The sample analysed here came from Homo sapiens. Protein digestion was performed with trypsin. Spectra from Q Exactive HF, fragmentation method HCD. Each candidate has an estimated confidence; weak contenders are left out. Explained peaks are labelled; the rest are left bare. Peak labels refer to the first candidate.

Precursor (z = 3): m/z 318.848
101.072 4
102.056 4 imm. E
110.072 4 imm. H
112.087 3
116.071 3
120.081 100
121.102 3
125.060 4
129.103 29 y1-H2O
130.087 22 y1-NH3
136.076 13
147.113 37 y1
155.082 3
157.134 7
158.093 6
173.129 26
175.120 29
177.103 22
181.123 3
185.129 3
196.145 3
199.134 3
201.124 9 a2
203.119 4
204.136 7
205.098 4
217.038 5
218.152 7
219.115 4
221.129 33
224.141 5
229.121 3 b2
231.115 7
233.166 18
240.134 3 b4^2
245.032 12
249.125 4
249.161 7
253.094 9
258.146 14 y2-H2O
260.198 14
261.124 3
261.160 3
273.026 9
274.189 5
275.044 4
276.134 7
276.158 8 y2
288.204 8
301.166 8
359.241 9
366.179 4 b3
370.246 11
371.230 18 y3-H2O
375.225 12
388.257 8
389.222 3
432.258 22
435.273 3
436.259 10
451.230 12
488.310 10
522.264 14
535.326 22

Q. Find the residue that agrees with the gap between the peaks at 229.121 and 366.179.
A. Subtraction gives 137.058, which matches the residue mass of histidine (H) (137.059).

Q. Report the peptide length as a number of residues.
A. Number of residues: 8.

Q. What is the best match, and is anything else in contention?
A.
* IDHLSIEK (prob. 95%)